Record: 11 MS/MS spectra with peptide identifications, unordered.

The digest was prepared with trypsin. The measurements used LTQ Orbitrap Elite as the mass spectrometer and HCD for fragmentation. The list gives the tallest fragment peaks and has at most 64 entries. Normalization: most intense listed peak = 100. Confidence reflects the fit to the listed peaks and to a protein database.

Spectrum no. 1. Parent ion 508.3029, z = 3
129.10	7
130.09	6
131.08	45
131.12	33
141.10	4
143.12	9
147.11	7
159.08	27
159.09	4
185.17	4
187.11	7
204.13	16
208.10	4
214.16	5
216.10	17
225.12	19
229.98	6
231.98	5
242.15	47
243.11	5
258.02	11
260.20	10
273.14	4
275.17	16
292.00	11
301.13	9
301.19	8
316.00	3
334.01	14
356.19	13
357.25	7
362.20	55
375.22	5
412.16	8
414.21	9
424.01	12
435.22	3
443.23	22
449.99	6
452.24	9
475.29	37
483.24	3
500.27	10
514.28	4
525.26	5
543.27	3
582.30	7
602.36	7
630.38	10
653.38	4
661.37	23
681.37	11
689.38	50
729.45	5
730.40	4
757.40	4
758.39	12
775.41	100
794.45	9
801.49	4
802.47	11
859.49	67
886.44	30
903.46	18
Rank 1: GRPVDGVLVTTAPIK [90%]
Modifications: none
Order not shown by the fragments: G1-G6, T10-A12
Labelled peaks:
129.10	7 "y(1)-H2O"
130.09	6 "y(1)-NH3"
131.08	45 "unassigned"
131.12	33 "unassigned"
141.10	4 "unassigned"
143.12	9 "unassigned"
147.11	7 "y(1)"
159.08	27 "unassigned"
159.09	4 "unassigned"
185.17	4 "unassigned"
187.11	7 "unassigned"
204.13	16 "unassigned"
208.10	4 "unassigned"
214.16	5 "unassigned"
216.10	17 "unassigned"
225.12	19 "unassigned"
229.98	6 "unassigned"
231.98	5 "unassigned"
242.15	47 "unassigned"
243.11	5 "unassigned"
258.02	11 "unassigned"
260.20	10 "y(2)"
273.14	4 "unassigned"
275.17	16 "unassigned"
292.00	11 "unassigned"
301.13	9 "unassigned"
301.19	8 "unassigned"
316.00	3 "unassigned"
334.01	14 "unassigned"
356.19	13 "unassigned"
357.25	7 "y(3)"
362.20	55 "unassigned"
375.22	5 "unassigned"
412.16	8 "unassigned"
414.21	9 "unassigned"
424.01	12 "unassigned"
435.22	3 "unassigned"
443.23	22 "unassigned"
449.99	6 "unassigned"
452.24	9 "unassigned"
475.29	37 "unassigned"
483.24	3 "unassigned"
500.27	10 "unassigned"
514.28	4 "unassigned"
525.26	5 "unassigned"
543.27	3 "unassigned"
582.30	7 "b(6)"
602.36	7 "unassigned"
630.38	10 "y(6)"
653.38	4 "a(7)"
661.37	23 "unassigned"
681.37	11 "b(7)"
689.38	50 "unassigned"
729.45	5 "y(7)"
730.40	4 "unassigned"
757.40	4 "unassigned"
758.39	12 "unassigned"
775.41	100 "unassigned"
794.45	9 "b(8)"
801.49	4 "unassigned"
802.47	11 "unassigned"
859.49	67 "unassigned"
886.44	30 "unassigned"
903.46	18 "unassigned"

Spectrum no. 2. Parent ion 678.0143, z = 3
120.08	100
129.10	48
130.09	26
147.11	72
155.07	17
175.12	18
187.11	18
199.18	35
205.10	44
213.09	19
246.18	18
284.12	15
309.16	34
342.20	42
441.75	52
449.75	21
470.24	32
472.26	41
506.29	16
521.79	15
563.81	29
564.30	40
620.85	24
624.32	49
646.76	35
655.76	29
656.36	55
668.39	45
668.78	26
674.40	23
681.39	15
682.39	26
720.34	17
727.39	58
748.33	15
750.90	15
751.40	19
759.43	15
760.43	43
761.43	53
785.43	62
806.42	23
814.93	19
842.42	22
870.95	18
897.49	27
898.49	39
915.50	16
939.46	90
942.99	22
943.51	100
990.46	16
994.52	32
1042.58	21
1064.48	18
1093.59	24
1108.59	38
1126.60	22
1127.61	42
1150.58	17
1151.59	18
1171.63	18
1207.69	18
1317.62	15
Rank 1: KLHFSTAPPNPDAPWTPR [90%]
Modifications: none
Order not shown by the fragments: K1-A7, P9-N10, P14-P17
Labelled peaks:
120.08	100 "F immonium"
129.10	48 "unassigned"
130.09	26 "unassigned"
147.11	72 "unassigned"
155.07	17 "unassigned"
175.12	18 "y(1)"
187.11	18 "unassigned"
199.18	35 "unassigned"
205.10	44 "unassigned"
213.09	19 "unassigned"
246.18	18 "unassigned"
284.12	15 "internal PDA"
309.16	34 "internal PPN"
342.20	42 "unassigned"
441.75	52 "b(8)²⁺"
449.75	21 "unassigned"
470.24	32 "y(8)²⁺"
472.26	41 "unassigned"
506.29	16 "unassigned"
521.79	15 "unassigned"
563.81	29 "unassigned"
564.30	40 "unassigned"
620.85	24 "unassigned"
624.32	49 "y(11)²⁺"
646.76	35 "unassigned"
655.76	29 "unassigned"
656.36	55 "y(5)"
668.39	45 "unassigned"
668.78	26 "unassigned"
674.40	23 "unassigned"
681.39	15 "unassigned"
682.39	26 "unassigned"
720.34	17 "unassigned"
727.39	58 "y(6)"
748.33	15 "unassigned"
750.90	15 "unassigned"
751.40	19 "unassigned"
759.43	15 "unassigned"
760.43	43 "unassigned"
761.43	53 "unassigned"
785.43	62 "b(7)"
806.42	23 "unassigned"
814.93	19 "unassigned"
842.42	22 "y(7)"
870.95	18 "unassigned"
897.49	27 "unassigned"
898.49	39 "unassigned"
915.50	16 "unassigned"
939.46	90 "y(8)"
942.99	22 "unassigned"
943.51	100 "unassigned"
990.46	16 "unassigned"
994.52	32 "unassigned"
1042.58	21 "unassigned"
1064.48	18 "unassigned"
1093.59	24 "b(10)"
1108.59	38 "unassigned"
1126.60	22 "unassigned"
1127.61	42 "unassigned"
1150.58	17 "y(10)"
1151.59	18 "y(10)+i"
1171.63	18 "unassigned"
1207.69	18 "unassigned"
1317.62	15 "unassigned"
Likely co-fragmented peptide: FGAQQDTIEVPEKDLVDK [z=3] - y(1) 147.11, b(2) 205.10, b(7) 748.33, y(8) 943.51, b(9) 990.46, y(9) 1042.58, y(10) 1171.63

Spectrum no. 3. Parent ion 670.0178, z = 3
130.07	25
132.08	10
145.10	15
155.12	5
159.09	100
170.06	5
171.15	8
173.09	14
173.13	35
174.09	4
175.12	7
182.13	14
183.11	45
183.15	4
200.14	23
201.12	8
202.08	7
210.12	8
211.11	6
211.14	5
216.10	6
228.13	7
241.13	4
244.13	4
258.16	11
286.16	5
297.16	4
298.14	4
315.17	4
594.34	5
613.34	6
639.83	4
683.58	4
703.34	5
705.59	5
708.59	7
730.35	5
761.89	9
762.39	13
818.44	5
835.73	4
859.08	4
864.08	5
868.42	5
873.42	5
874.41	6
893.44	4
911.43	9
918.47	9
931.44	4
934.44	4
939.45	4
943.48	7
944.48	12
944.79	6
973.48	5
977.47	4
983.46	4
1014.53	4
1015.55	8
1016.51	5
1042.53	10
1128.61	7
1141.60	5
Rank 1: TAAELPFHVVAYDYGAKR [99%]
Modifications: none
Order not shown by the fragments: T1-A2, P6-F7, V10-D13, Y14-K17
Labelled peaks:
130.07	25 "unassigned"
132.08	10 "unassigned"
145.10	15 "a(2)"
155.12	5 "unassigned"
159.09	100 "unassigned"
170.06	5 "unassigned"
171.15	8 "unassigned"
173.09	14 "b(2)"
173.13	35 "unassigned"
174.09	4 "unassigned"
175.12	7 "y(1)"
182.13	14 "unassigned"
183.11	45 "unassigned"
183.15	4 "unassigned"
200.14	23 "unassigned"
201.12	8 "unassigned"
202.08	7 "unassigned"
210.12	8 "unassigned"
211.11	6 "unassigned"
211.14	5 "unassigned"
216.10	6 "unassigned"
228.13	7 "unassigned"
241.13	4 "unassigned"
244.13	4 "b(3)"
258.16	11 "unassigned"
286.16	5 "unassigned"
297.16	4 "unassigned"
298.14	4 "unassigned"
315.17	4 "unassigned"
594.34	5 "y(5)"
613.34	6 "unassigned"
639.83	4 "y(11)²⁺"
683.58	4 "unassigned"
703.34	5 "unassigned"
705.59	5 "unassigned"
708.59	7 "unassigned"
730.35	5 "unassigned"
761.89	9 "y(13)²⁺"
762.39	13 "y(13)²⁺+i"
818.44	5 "y(14)²⁺"
835.73	4 "unassigned"
859.08	4 "unassigned"
864.08	5 "unassigned"
868.42	5 "unassigned"
873.42	5 "unassigned"
874.41	6 "unassigned"
893.44	4 "unassigned"
911.43	9 "unassigned"
918.47	9 "y(16)²⁺"
931.44	4 "unassigned"
934.44	4 "unassigned"
939.45	4 "unassigned"
943.48	7 "unassigned"
944.48	12 "unassigned"
944.79	6 "unassigned"
973.48	5 "unassigned"
977.47	4 "unassigned"
983.46	4 "unassigned"
1014.53	4 "unassigned"
1015.55	8 "unassigned"
1016.51	5 "unassigned"
1042.53	10 "y(9)"
1128.61	7 "unassigned"
1141.60	5 "y(10)"

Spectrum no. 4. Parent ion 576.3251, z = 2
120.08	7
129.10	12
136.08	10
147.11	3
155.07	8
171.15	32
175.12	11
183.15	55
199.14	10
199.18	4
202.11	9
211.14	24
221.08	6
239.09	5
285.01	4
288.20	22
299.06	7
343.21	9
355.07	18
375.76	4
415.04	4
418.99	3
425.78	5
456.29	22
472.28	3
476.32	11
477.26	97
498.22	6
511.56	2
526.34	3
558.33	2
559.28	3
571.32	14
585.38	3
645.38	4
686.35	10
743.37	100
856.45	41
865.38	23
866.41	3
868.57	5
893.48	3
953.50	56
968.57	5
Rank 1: VVPLGDDLPAR [99%]
Modifications: none
Order not shown by the fragments: P9-A10
Labelled peaks:
120.08	7 "unassigned"
129.10	12 "unassigned"
136.08	10 "unassigned"
147.11	3 "unassigned"
155.07	8 "unassigned"
171.15	32 "a(2)"
175.12	11 "y(1)"
183.15	55 "internal PL-CO"
199.14	10 "b(2)"
199.18	4 "unassigned"
202.11	9 "unassigned"
211.14	24 "internal PL"
221.08	6 "unassigned"
239.09	5 "unassigned"
285.01	4 "unassigned"
288.20	22 "unassigned"
299.06	7 "unassigned"
343.21	9 "y(3)"
355.07	18 "unassigned"
375.76	4 "unassigned"
415.04	4 "unassigned"
418.99	3 "unassigned"
425.78	5 "unassigned"
456.29	22 "y(4)"
472.28	3 "unassigned"
476.32	11 "unassigned"
477.26	97 "y(9)²⁺"
498.22	6 "internal PLGDD"
511.56	2 "unassigned"
526.34	3 "unassigned"
558.33	2 "unassigned"
559.28	3 "unassigned"
571.32	14 "y(5)"
585.38	3 "unassigned"
645.38	4 "unassigned"
686.35	10 "y(6)"
743.37	100 "y(7)"
856.45	41 "y(8)"
865.38	23 "unassigned"
866.41	3 "unassigned"
868.57	5 "unassigned"
893.48	3 "unassigned"
953.50	56 "y(9)"
968.57	5 "unassigned"

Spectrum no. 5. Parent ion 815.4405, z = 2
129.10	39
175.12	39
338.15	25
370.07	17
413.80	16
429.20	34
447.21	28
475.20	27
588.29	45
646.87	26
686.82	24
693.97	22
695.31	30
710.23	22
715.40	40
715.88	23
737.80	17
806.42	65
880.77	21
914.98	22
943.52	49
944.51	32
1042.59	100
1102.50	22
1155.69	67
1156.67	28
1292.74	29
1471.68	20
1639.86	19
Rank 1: EAHHIVGEAVVEAIR [90%]
Modifications: none
Order not shown by the fragments: E1-A2, G7-I14
Labelled peaks:
129.10	39 "unassigned"
175.12	39 "y(1)"
338.15	25 "b(3)"
370.07	17 "unassigned"
413.80	16 "unassigned"
429.20	34 "unassigned"
447.21	28 "a(4)"
475.20	27 "b(4)"
588.29	45 "b(5)"
646.87	26 "y(12)²⁺"
686.82	24 "unassigned"
693.97	22 "unassigned"
695.31	30 "unassigned"
710.23	22 "unassigned"
715.40	40 "y(13)²⁺"
715.88	23 "unassigned"
737.80	17 "unassigned"
806.42	65 "prec-H2O²⁺"
880.77	21 "unassigned"
914.98	22 "unassigned"
943.52	49 "y(9)"
944.51	32 "unassigned"
1042.59	100 "y(10)"
1102.50	22 "unassigned"
1155.69	67 "y(11)"
1156.67	28 "unassigned"
1292.74	29 "y(12)"
1471.68	20 "unassigned"
1639.86	19 "unassigned"

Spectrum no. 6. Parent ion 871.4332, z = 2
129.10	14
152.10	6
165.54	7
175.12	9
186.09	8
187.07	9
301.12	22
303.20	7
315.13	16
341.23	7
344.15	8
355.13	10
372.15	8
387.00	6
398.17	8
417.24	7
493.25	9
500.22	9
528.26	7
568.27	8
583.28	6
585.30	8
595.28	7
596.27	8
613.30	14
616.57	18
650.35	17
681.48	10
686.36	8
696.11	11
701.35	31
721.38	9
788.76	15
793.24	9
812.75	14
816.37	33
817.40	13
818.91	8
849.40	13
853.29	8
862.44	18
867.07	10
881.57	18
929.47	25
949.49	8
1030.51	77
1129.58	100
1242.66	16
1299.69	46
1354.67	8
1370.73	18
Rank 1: GQDAAGIVTIDAHNGFR [99%]
Modifications: none
Order not shown by the fragments: G1-Q2, A12-H13, N14-F16
Labelled peaks:
129.10	14 "unassigned"
152.10	6 "unassigned"
165.54	7 "unassigned"
175.12	9 "y(1)"
186.09	8 "b(2)"
187.07	9 "internal DA"
301.12	22 "b(3)"
303.20	7 "unassigned"
315.13	16 "internal QDA"
341.23	7 "unassigned"
344.15	8 "a(4)"
355.13	10 "b(4)-NH3"
372.15	8 "b(4)"
387.00	6 "unassigned"
398.17	8 "unassigned"
417.24	7 "unassigned"
493.25	9 "y(4)"
500.22	9 "b(6)"
528.26	7 "unassigned"
568.27	8 "unassigned"
583.28	6 "unassigned"
585.30	8 "a(7)"
595.28	7 "b(7)-H2O"
596.27	8 "b(7)-NH3"
613.30	14 "b(7)"
616.57	18 "unassigned"
650.35	17 "y(12)²⁺"
681.48	10 "unassigned"
686.36	8 "unassigned"
696.11	11 "unassigned"
701.35	31 "y(6)"
721.38	9 "y(14)²⁺"
788.76	15 "unassigned"
793.24	9 "unassigned"
812.75	14 "unassigned"
816.37	33 "y(7)"
817.40	13 "unassigned"
818.91	8 "unassigned"
849.40	13 "unassigned"
853.29	8 "unassigned"
862.44	18 "prec-H2O²⁺"
867.07	10 "unassigned"
881.57	18 "unassigned"
929.47	25 "y(8)"
949.49	8 "unassigned"
1030.51	77 "y(9)"
1129.58	100 "y(10)"
1242.66	16 "y(11)"
1299.69	46 "y(12)"
1354.67	8 "unassigned"
1370.73	18 "y(13)"

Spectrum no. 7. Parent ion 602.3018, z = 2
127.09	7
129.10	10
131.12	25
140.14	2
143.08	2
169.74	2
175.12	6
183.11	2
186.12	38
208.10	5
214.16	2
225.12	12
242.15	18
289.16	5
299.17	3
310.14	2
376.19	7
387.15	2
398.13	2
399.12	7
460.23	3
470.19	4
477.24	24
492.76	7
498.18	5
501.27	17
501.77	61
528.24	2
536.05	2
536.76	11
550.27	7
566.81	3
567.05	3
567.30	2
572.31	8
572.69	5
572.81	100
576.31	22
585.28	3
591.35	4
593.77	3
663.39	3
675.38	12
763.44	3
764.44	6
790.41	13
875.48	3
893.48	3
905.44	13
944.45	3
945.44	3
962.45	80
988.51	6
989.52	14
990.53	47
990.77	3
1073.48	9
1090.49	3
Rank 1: LQGDDVVTSGGR [99%]
Modifications: none
Order not shown by the fragments: L1-Q2
Labelled peaks:
127.09	7 "unassigned"
129.10	10 "unassigned"
131.12	25 "unassigned"
140.14	2 "unassigned"
143.08	2 "unassigned"
169.74	2 "unassigned"
175.12	6 "y(1)"
183.11	2 "unassigned"
186.12	38 "unassigned"
208.10	5 "unassigned"
214.16	2 "a(2)"
225.12	12 "b(2)-NH3"
242.15	18 "b(2)"
289.16	5 "y(3)"
299.17	3 "b(3)"
310.14	2 "unassigned"
376.19	7 "y(4)"
387.15	2 "internal GDDV"
398.13	2 "unassigned"
399.12	7 "unassigned"
460.23	3 "unassigned"
470.19	4 "unassigned"
477.24	24 "y(5)"
492.76	7 "unassigned"
498.18	5 "unassigned"
501.27	17 "unassigned"
501.77	61 "unassigned"
528.24	2 "unassigned"
536.05	2 "unassigned"
536.76	11 "y(11)-H2O²⁺"
550.27	7 "unassigned"
566.81	3 "unassigned"
567.05	3 "unassigned"
567.30	2 "unassigned"
572.31	8 "unassigned"
572.69	5 "unassigned"
572.81	100 "unassigned"
576.31	22 "y(6)"
585.28	3 "unassigned"
591.35	4 "unassigned"
593.77	3 "unassigned"
663.39	3 "unassigned"
675.38	12 "y(7)"
763.44	3 "unassigned"
764.44	6 "unassigned"
790.41	13 "y(8)"
875.48	3 "unassigned"
893.48	3 "unassigned"
905.44	13 "y(9)"
944.45	3 "y(10)-H2O"
945.44	3 "y(10)-NH3"
962.45	80 "y(10)"
988.51	6 "unassigned"
989.52	14 "unassigned"
990.53	47 "unassigned"
990.77	3 "unassigned"
1073.48	9 "y(11)-NH3"
1090.49	3 "unassigned"

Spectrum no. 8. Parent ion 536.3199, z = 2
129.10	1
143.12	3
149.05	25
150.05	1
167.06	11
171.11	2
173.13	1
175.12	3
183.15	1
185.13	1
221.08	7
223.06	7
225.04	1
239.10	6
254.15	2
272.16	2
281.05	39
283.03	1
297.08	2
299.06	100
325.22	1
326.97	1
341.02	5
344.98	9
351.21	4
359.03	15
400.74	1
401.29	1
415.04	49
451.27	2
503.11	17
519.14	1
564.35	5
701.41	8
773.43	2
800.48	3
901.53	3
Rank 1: GLTVHYLLR [90%]
Modifications: none
Order not shown by the fragments: G1-L2
Labelled peaks:
129.10	1 "unassigned"
143.12	3 "a(2)"
149.05	25 "unassigned"
150.05	1 "unassigned"
167.06	11 "unassigned"
171.11	2 "b(2)"
173.13	1 "unassigned"
175.12	3 "y(1)"
183.15	1 "unassigned"
185.13	1 "unassigned"
221.08	7 "unassigned"
223.06	7 "unassigned"
225.04	1 "unassigned"
239.10	6 "unassigned"
254.15	2 "b(3)-H2O"
272.16	2 "b(3)"
281.05	39 "unassigned"
283.03	1 "unassigned"
297.08	2 "unassigned"
299.06	100 "unassigned"
325.22	1 "unassigned"
326.97	1 "unassigned"
341.02	5 "unassigned"
344.98	9 "unassigned"
351.21	4 "y(5)²⁺"
359.03	15 "unassigned"
400.74	1 "y(6)²⁺"
401.29	1 "y(3)"
415.04	49 "unassigned"
451.27	2 "y(7)²⁺"
503.11	17 "unassigned"
519.14	1 "unassigned"
564.35	5 "y(4)"
701.41	8 "y(5)"
773.43	2 "unassigned"
800.48	3 "y(6)"
901.53	3 "y(7)"

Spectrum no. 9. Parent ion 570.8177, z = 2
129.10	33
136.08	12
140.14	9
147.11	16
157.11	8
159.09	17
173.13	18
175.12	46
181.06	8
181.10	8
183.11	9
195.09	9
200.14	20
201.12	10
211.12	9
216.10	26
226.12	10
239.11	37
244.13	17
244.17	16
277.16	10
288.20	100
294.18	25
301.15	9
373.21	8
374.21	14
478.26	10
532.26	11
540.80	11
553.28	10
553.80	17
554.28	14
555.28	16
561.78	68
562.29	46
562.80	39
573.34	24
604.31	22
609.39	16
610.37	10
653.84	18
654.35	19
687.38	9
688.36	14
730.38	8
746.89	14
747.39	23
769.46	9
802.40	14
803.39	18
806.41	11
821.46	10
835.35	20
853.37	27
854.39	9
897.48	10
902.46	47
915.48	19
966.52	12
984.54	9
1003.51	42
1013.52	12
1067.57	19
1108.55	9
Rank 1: RYPDLALHR [90%]
Modifications: none
Order not shown by the fragments: P3-D4, L5-H8
Labelled peaks:
129.10	33 "unassigned"
136.08	12 "Y immonium"
140.14	9 "unassigned"
147.11	16 "unassigned"
157.11	8 "y(1)-H2O"
159.09	17 "unassigned"
173.13	18 "unassigned"
175.12	46 "y(1)"
181.06	8 "unassigned"
181.10	8 "unassigned"
183.11	9 "unassigned"
195.09	9 "unassigned"
200.14	20 "unassigned"
201.12	10 "unassigned"
211.12	9 "unassigned"
216.10	26 "unassigned"
226.12	10 "unassigned"
239.11	37 "unassigned"
244.13	17 "unassigned"
244.17	16 "unassigned"
277.16	10 "unassigned"
288.20	100 "unassigned"
294.18	25 "unassigned"
301.15	9 "unassigned"
373.21	8 "unassigned"
374.21	14 "unassigned"
478.26	10 "unassigned"
532.26	11 "b(4)"
540.80	11 "unassigned"
553.28	10 "unassigned"
553.80	17 "unassigned"
554.28	14 "unassigned"
555.28	16 "unassigned"
561.78	68 "unassigned"
562.29	46 "unassigned"
562.80	39 "unassigned"
573.34	24 "unassigned"
604.31	22 "unassigned"
609.39	16 "y(5)"
610.37	10 "unassigned"
653.84	18 "unassigned"
654.35	19 "unassigned"
687.38	9 "unassigned"
688.36	14 "unassigned"
730.38	8 "unassigned"
746.89	14 "unassigned"
747.39	23 "unassigned"
769.46	9 "unassigned"
802.40	14 "unassigned"
803.39	18 "unassigned"
806.41	11 "unassigned"
821.46	10 "y(7)"
835.35	20 "unassigned"
853.37	27 "unassigned"
854.39	9 "unassigned"
897.48	10 "unassigned"
902.46	47 "unassigned"
915.48	19 "unassigned"
966.52	12 "b(8)"
984.54	9 "y(8)"
1003.51	42 "unassigned"
1013.52	12 "unassigned"
1067.57	19 "unassigned"
1108.55	9 "unassigned"

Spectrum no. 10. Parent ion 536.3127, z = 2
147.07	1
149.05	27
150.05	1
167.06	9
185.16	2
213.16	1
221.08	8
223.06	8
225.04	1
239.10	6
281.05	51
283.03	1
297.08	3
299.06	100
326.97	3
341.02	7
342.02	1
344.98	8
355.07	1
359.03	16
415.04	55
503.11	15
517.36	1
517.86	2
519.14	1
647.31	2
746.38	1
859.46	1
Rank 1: VLLVDGGGSVR [90%]
Modifications: none
Order not shown by the fragments: V1-L2, D5-R11
Labelled peaks:
147.07	1 "unassigned"
149.05	27 "unassigned"
150.05	1 "unassigned"
167.06	9 "unassigned"
185.16	2 "a(2)"
213.16	1 "b(2)"
221.08	8 "unassigned"
223.06	8 "unassigned"
225.04	1 "unassigned"
239.10	6 "unassigned"
281.05	51 "unassigned"
283.03	1 "unassigned"
297.08	3 "unassigned"
299.06	100 "unassigned"
326.97	3 "unassigned"
341.02	7 "unassigned"
342.02	1 "unassigned"
344.98	8 "unassigned"
355.07	1 "unassigned"
359.03	16 "unassigned"
415.04	55 "unassigned"
503.11	15 "unassigned"
517.36	1 "unassigned"
517.86	2 "unassigned"
519.14	1 "unassigned"
647.31	2 "y(7)"
746.38	1 "y(8)"
859.46	1 "y(9)"

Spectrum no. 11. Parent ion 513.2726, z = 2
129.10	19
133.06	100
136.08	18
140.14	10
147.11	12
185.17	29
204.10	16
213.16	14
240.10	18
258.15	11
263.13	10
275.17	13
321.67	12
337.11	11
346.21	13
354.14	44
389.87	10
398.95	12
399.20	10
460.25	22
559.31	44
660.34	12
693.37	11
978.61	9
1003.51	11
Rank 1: [Gln->pyro-Glu]-QQNLVNAQK [99%]
Modifications: cyclisation to pyroglutamate on the N-terminus
Order not shown by the fragments: Q1-Q2
Labelled peaks:
129.10	19 "y(1)-H2O"
133.06	100 "unassigned"
136.08	18 "unassigned"
140.14	10 "unassigned"
147.11	12 "y(1)"
185.17	29 "unassigned"
204.10	16 "unassigned"
213.16	14 "unassigned"
240.10	18 "b(2)"
258.15	11 "y(2)-NH3"
263.13	10 "unassigned"
275.17	13 "y(2)"
321.67	12 "unassigned"
337.11	11 "b(3)-NH3"
346.21	13 "y(3)"
354.14	44 "b(3)"
389.87	10 "unassigned"
398.95	12 "unassigned"
399.20	10 "unassigned"
460.25	22 "y(4)"
559.31	44 "y(5)"
660.34	12 "unassigned"
693.37	11 "unassigned"
978.61	9 "unassigned"
1003.51	11 "unassigned"